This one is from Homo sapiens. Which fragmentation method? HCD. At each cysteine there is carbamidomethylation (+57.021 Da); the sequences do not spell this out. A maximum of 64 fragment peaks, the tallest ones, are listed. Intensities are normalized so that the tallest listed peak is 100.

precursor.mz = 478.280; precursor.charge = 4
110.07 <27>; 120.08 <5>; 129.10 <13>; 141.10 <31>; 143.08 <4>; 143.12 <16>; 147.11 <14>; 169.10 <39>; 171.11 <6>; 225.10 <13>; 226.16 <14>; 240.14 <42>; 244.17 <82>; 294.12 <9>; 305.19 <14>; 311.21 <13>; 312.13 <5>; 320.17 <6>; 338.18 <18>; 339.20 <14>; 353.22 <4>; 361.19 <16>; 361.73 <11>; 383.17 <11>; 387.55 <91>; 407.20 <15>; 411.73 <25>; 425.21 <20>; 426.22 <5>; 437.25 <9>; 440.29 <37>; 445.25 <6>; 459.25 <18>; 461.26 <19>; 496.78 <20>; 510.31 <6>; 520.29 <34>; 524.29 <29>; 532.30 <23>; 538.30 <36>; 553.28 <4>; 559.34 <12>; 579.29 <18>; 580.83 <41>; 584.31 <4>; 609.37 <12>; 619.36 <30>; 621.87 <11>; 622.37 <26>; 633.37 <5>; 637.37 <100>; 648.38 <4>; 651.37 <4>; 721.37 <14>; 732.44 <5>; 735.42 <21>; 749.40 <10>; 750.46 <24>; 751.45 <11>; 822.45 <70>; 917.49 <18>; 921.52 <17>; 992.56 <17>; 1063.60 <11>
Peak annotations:
| m/z | ion |
|---|---|
| 147.11 | y1 +K |
| 244.17 | y2 +P |
| 440.29 | y4 +PV |
| 648.38 | y6 +AH |
| 735.42 | y7 +S |
| 822.45 | y8 +S |
| 411.73 | y8^2 |
| 921.52 | y9 +V |
| 461.26 | y9^2 |
| 992.56 | y10 +A |
| 496.78 | y10^2 |
| 1063.60 | y11 +A |
| 532.30 | y11^2 |
| 580.83 | y12^2 +P |
| 387.55 | y12^3 |
| 338.18 | b3 +ISH |
| 425.21 | b4 +S |
| 538.30 | b5 +I |
| 637.37 | b6 +V |
| 750.46 | b7 +L |
| 129.10 | y1-H2O |
| 226.16 | y2-H2O |
| 320.17 | b3-H2O |
| 407.20 | b4-H2O |
| 520.29 | b5-H2O |
| 619.36 | b6-H2O |
| 732.44 | b7-H2O |
| 510.31 | a5 |
| 609.37 | a6 |
| 141.10 | internal-PA-CO |
| 143.08 | internal-AA |
| 143.12 | internal-AV-CO |
| 169.10 | internal-PA |
| 171.11 | internal-AV |
| 225.10 | internal-SH |
| 240.14 | internal-PAA |
| 294.12 | internal-SHS-H2O |
| 312.13 | internal-SHS |
| 339.20 | internal-PAAV |
| 353.22 | internal-LPAA |
| 383.17 | internal-SSAH |
| 437.25 | internal-HSIV |
| 110.07 | immonium H |
Best candidate: ISHSIVLPAAVSSAHPVPK
Confidence: 99%
PTMs: none | Molecular formula: C87H144N24O24 | Explained intensity: 81% | Bonds covered: 14 of 18 | Taxon: Homo sapiens | Measured neutral mass: 1909.091 Da | Stretches of unproven order: I1-H3, A14-H15, P16-V17